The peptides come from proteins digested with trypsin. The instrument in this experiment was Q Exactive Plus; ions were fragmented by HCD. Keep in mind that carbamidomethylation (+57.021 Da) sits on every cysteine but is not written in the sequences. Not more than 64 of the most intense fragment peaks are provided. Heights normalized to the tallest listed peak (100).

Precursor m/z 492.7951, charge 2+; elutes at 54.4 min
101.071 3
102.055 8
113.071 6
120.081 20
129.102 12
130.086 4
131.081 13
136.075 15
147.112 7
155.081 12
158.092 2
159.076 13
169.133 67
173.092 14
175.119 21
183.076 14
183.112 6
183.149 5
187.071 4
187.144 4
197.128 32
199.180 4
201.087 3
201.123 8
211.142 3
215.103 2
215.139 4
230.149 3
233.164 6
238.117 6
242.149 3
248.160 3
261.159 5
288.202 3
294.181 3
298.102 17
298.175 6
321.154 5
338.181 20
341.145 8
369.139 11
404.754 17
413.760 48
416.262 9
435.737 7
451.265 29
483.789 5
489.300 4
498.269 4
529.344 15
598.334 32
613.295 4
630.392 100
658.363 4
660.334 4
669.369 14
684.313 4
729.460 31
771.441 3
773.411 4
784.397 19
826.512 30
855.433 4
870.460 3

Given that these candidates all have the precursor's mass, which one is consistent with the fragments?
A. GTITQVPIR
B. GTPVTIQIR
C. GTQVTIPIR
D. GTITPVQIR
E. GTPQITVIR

Selected: B, GTPVTIQIR.

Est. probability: 99%
Labelled peaks:
y5+ 630.39
y7++ 413.76
y6+ 729.46
y7+ 826.51
y1+ 175.12
y7-H2O++ 404.75
y4+ 529.34
a2+ 131.08
b2+ 159.08
y3+ 416.26
TPV internal 298.18
b3-H2O+ 238.12
p-H2O++ 483.79
immonium Q 101.07
y2+ 288.20
y1-NH3+ 158.09
Probable second peptide in the scan: EADAFLYR, charge 2, m/z 492.74; its peaks: b2+ 201.09, y2+ 338.18, y3+ 451.27, y4+ 598.33, y5+ 669.37, y6+ 784.40, y7+ 855.43